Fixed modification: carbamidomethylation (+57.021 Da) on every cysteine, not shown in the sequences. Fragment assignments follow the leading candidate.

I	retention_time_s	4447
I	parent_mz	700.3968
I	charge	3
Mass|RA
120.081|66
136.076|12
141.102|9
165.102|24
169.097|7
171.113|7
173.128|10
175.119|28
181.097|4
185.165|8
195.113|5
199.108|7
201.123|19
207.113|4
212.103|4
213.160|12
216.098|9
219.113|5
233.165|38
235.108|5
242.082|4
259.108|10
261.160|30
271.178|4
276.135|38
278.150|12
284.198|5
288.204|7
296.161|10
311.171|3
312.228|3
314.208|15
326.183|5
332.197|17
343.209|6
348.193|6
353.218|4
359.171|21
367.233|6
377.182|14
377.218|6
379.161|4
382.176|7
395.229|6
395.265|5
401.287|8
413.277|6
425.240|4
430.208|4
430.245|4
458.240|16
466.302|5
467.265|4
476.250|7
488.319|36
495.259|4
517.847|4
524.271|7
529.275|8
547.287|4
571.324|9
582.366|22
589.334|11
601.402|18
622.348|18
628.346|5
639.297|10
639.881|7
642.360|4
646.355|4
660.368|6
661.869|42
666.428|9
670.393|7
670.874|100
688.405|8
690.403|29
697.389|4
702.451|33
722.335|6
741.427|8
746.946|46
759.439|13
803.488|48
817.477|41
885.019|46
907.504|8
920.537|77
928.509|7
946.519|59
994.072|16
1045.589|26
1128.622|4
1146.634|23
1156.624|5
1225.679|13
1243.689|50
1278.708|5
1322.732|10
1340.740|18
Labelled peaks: 175.119 y1, 288.204 y2, 401.287 y3, 488.319 y4, 601.402 y5, 702.451 y6, 817.477 y7, 946.519 y8, 1045.589 y9, 1146.634 y10, 1243.689 y11, 622.348 y11 2+, 1340.740 y12, 670.874 y12 2+, 276.135 b2, 377.182 b3, 476.250 b4, 589.334 b5, 688.405 b6, 759.439 b7, 271.178 y2-NH3, 928.509 y8-H2O, 1128.622 y10-H2O, 1225.679 y11-H2O, 1322.732 y12-H2O, 661.869 y12-H2O 2+, 697.389 y13-H2O 2+, 259.108 b2-NH3, 359.171 b3-H2O, 458.240 b4-H2O, 571.324 b5-H2O, 670.393 b6-H2O, 741.427 b7-H2O, 141.102 int AP-CO, 169.097 int AP, 171.113 int VA, 173.128 int TV-CO, 181.097 int PT-H2O, 185.165 int VI-CO, 195.113 int PP, 199.108 int PT, 201.123 int TV, 213.160 int VI, 278.150 int PPT-H2O, 284.198 int IVA, 296.161 int PPT, 312.228 int VIV, 314.208 int TVI, 395.229 int PPTV, 413.277 int TVIV, 524.271 int PPTVE, 639.297 int PPTVED, 120.081 immonium F
Sequence: FQTVIVAPPTVEDTISILR, 99%
Formula: C96H159N23O29
Theoretical neutral mass: 2098.1674 Da
Cleavages seen: 17 of 18
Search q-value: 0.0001
Protein match: Chaperone protein ClpB (clpB, A0A857DIZ3)
Location: 335-353
Protein's organism: Dehalobacter restrictus

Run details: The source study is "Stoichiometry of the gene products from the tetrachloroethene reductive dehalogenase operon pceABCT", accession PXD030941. Sample from Dehalobacter restrictus. The peptides come from proteins digested with trypsin. Spectra were recorded on Orbitrap Exploris 480 using HCD fragmentation.